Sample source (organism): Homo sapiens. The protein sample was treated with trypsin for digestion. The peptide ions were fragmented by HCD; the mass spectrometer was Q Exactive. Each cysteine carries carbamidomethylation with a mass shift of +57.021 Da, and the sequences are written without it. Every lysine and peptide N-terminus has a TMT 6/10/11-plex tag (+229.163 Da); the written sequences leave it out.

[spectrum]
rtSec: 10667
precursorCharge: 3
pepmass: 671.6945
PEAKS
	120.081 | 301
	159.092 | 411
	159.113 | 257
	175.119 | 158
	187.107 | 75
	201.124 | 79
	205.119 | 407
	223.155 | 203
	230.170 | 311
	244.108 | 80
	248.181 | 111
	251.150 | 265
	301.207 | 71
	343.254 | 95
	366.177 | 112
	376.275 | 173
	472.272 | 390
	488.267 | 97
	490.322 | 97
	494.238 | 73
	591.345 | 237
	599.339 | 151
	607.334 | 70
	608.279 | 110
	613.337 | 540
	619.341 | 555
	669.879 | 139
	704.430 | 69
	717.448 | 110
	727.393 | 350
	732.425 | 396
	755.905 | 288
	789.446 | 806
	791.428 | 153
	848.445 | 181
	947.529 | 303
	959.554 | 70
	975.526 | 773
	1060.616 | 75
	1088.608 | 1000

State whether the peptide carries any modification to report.
Negative.

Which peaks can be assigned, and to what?
120.08 is imm F | 159.09 is imm W | 187.11 is y2-H2O | 201.12 is internal-LS | 205.12 is y2 | 223.16 is internal-LH-CO | 230.17 is tag ion | 244.11 is internal-GW | 251.15 is internal-LH | 301.21 is b1 | 366.18 is internal-HID | 472.27 is b3 | 591.35 is a4 | 613.34 is b9 2+ | 619.34 is b4 | 669.88 is b10 2+ | 704.43 is a5 | 727.39 is b11 2+ | 732.43 is b5 | 755.91 is b12 2+ | 789.45 is b6 | 791.43 is b13 2+ | 848.45 is b14 2+ | 947.53 is a7 | 975.53 is b7 | 1060.62 is a8 | 1088.61 is b8

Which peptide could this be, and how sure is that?
AGNFIGWLHIDGANLSV - 99%

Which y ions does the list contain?
y2.

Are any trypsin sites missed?
None.

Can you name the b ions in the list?
b1, b3, b4, b5, b6, b7, b8, b9, b10, b11, b12, b13 and b14.

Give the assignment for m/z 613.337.
For m/z 613.337, the assignment is b9 2+: the first 9 residues (AGNFIGWLH), charge 2+.